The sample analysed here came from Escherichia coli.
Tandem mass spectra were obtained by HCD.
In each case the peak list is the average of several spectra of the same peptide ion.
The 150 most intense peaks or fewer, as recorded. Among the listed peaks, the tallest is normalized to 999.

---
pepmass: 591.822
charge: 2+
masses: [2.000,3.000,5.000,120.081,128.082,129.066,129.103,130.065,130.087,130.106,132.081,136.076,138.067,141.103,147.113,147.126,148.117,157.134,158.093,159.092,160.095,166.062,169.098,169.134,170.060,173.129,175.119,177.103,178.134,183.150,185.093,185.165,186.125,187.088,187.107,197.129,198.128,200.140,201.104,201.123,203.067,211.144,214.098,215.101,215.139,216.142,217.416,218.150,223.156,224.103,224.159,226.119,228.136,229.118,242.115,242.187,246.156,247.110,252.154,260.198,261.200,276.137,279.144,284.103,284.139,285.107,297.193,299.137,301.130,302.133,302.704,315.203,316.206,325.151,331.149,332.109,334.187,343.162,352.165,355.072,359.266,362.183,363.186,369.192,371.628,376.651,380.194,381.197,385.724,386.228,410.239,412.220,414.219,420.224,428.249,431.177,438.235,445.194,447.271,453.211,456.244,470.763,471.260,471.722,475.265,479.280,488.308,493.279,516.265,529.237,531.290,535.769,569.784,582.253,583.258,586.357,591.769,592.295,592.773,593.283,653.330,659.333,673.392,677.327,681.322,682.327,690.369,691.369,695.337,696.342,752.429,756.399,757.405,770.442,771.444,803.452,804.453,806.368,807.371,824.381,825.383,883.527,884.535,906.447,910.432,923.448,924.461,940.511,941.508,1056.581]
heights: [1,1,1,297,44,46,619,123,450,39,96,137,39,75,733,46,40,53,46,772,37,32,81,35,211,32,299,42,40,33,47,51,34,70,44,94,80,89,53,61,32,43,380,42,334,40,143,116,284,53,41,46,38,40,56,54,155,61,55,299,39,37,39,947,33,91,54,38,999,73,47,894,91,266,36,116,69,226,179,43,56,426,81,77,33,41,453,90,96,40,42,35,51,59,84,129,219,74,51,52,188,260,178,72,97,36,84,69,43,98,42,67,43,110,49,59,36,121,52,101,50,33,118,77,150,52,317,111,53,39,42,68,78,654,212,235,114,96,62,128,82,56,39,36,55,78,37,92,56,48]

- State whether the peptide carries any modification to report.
  No reportable modification.

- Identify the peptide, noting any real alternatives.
  EIHISDEVLK [near certain, 99%]

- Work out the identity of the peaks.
  129.103 -> y1-18; 130.087 -> y1-17; 130.106 -> y1-18 M+1; 147.113 -> y1; 148.117 -> y1 M+1; 215.139 -> a2; 216.142 -> a2 M+1; 242.187 -> y2-18; 260.198 -> y2; 261.200 -> y2 M+1; 332.109 -> int SDE; 359.266 -> y3; 362.183 -> b3-18; 363.186 -> b3-18 M+1; 380.194 -> b3; 381.197 -> b3 M+1; 431.177 -> int SDEV; 445.194 -> int ISDE; 453.211 -> int HISD; 470.763 -> y8^2+; 471.260 -> y8^2+ M+1; 475.265 -> b4-18; 488.308 -> y4; 493.279 -> b4; 677.327 -> b6-18; 690.369 -> y6; 691.369 -> y6 M+1; 695.337 -> b6; 696.342 -> b6 M+1; 803.452 -> y7; 804.453 -> y7 M+1; 806.368 -> b7-18; 807.371 -> b7-18 M+1; 824.381 -> b7; 825.383 -> b7 M+1; 923.448 -> b8; 924.461 -> b8 M+1; 940.511 -> y8; 941.508 -> y8 M+1

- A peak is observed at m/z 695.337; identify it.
  The m/z 695.337 peak is b6, meaning the first 6 residues (EIHISD), charge 1+.

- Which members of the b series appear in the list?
  b3, b4, b6, b7 and b8.

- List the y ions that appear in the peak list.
  y1, y2, y3, y4, y6, y7 and y8.